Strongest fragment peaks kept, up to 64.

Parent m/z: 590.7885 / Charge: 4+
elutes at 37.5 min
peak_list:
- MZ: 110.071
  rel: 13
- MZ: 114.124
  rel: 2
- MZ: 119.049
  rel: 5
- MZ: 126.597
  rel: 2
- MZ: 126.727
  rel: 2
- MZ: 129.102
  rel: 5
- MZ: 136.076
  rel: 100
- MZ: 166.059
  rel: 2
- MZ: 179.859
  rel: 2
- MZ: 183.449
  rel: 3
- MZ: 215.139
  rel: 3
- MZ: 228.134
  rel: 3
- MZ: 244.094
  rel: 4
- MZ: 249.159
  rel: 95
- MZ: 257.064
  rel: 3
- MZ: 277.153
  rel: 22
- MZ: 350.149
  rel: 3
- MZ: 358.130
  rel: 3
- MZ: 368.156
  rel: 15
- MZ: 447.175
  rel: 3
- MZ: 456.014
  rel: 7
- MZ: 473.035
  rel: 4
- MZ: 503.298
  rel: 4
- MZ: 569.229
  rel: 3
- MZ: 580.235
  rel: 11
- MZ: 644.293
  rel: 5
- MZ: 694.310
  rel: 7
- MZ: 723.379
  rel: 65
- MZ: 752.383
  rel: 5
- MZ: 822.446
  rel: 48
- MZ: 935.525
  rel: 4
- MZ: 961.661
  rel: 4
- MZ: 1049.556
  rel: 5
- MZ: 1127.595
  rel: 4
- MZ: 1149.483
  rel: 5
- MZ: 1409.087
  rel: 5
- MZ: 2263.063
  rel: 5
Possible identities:
  YLTEHPDPNNENIVGYNNKK at M+1 (highly likely, 90%)
Bond coverage: 8 of 19
Peak identities: 110.071 (imm(H)); 129.102 (y1-H2O); 136.076 (imm(Y)); 215.139 (int(LT)); 228.134 (int(NI)); 244.094 (int(NE)); 249.159 (a2); 277.153 (b2); 368.156 (int(TEH)); 503.298 (y4); 569.229 (int(PNNEN)); 644.293 (b5); 723.379 (y6); 752.383 (y13++); 822.446 (y7); 935.525 (y8); 1049.556 (y9)

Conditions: In terms of species, the sample is from Homo sapiens. The sample was digested using trypsin. Method used for fragmentation: HCD.